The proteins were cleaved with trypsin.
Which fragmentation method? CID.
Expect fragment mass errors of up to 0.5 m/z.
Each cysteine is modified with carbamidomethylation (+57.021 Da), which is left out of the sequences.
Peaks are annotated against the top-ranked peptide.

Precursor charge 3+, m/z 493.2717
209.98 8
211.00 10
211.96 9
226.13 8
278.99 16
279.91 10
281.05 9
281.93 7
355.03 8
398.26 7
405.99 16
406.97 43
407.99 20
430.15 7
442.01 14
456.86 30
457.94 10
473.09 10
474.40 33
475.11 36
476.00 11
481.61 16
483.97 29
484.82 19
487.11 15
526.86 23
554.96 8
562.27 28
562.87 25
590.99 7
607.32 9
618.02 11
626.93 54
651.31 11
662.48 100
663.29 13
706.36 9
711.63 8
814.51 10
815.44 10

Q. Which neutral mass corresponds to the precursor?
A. Take the m/z, subtract 1.00728, multiply what remains by 3, and you get 1476.793 Da.

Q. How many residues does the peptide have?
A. The peptide has 15 residues.

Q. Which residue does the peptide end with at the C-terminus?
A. K = lysine.

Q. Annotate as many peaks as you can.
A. 430.15 -> y4, 526.86 -> y10++, 562.27 -> y11++ +A, 626.93 -> y12++ +E, 662.48 -> y13++ +A, 474.40 -> y14+++ +P, 226.13 -> b3 +GPA, 355.03 -> b4 +E, 406.97 -> b9++, 618.02 -> y12-H2O++, 442.01 -> y8++ or y13+++

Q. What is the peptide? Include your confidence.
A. GPAEAAVDTVHGILK [95%]

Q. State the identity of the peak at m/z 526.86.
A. The signal at m/z 526.86 is annotated y10++: the last 10 residues (AVDTVHGILK), charge 2+.

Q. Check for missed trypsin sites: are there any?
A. Zero missed sites.

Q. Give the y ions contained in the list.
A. y4, y10, y11, y12, y13 and y14.

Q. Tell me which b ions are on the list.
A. b3, b4 and b9.